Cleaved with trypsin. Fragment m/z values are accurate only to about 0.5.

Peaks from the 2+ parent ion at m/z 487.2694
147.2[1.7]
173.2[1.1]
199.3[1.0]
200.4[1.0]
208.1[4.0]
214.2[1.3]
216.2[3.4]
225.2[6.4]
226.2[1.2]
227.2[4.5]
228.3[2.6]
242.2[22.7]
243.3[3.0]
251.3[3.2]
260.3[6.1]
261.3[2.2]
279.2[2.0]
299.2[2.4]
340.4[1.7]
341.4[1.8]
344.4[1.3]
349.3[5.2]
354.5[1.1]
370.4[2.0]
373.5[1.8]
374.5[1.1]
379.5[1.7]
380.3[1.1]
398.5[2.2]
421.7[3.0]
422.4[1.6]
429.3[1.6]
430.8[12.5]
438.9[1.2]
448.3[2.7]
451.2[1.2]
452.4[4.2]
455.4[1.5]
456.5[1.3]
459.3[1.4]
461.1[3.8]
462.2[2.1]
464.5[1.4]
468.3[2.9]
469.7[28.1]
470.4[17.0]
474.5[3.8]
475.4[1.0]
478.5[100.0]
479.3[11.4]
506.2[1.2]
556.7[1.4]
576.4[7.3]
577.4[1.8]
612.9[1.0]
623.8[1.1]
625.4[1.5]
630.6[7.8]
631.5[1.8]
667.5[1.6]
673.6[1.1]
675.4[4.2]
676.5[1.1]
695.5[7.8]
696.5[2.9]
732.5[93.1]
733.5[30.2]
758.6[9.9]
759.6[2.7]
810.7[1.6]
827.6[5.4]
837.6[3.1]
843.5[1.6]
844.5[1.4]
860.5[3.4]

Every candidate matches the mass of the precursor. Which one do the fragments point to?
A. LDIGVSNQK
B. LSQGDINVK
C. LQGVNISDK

C
Matched fragment ions of the b and y series: 5 for A, 4 for B and 13 for C.

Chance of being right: 0.99
Peak identities:
225.2,b_2-17
242.2,b_2
299.2,b_3
349.3,y_3
430.8,y_8(2+)
478.5,precursor-18(2+)
576.4,y_5
577.4,y_5 13C
675.4,y_6
676.5,y_6 13C
695.5,b_7-17
696.5,b_7-17 13C
732.5,y_7
733.5,y_7 13C
827.6,b_8
860.5,y_8